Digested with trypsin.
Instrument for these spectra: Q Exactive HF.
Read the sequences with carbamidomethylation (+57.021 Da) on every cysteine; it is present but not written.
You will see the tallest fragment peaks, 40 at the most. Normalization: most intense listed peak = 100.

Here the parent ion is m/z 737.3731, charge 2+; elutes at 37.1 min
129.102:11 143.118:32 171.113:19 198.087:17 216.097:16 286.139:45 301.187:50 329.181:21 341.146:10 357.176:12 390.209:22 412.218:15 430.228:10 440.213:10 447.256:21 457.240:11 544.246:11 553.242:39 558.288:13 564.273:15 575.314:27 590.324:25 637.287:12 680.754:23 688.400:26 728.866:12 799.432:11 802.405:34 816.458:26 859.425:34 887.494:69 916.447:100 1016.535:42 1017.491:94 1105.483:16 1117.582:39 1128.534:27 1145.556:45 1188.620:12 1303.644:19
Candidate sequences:
  ASGIQTGGPDSLSQR [probable, 90%]
Chemical formula: C59H100N20O24
Calculated mass: 1472.7219 Da
Precursor mass error: +6.6 ppm
Matched intensity: 54%
Bond coverage: 8 of 14
Neutral mass: 1472.732 Da
Order taken from the database: A1-G3, P9-D10, S11-L12, S13-R15
Fragment assignments:
143.118,int. GI-CO
171.113,int. GI
198.087,b3-H2O
216.097,b3
301.187,a4
329.181,b4
390.209,y3
440.213,b5-NH3
457.240,b5
558.288,b6
564.273,y11-H2O++
590.324,y5
802.405,y7
859.425,y8
916.447,y9
1017.491,y10
1128.534,y11-NH3
1145.556,y11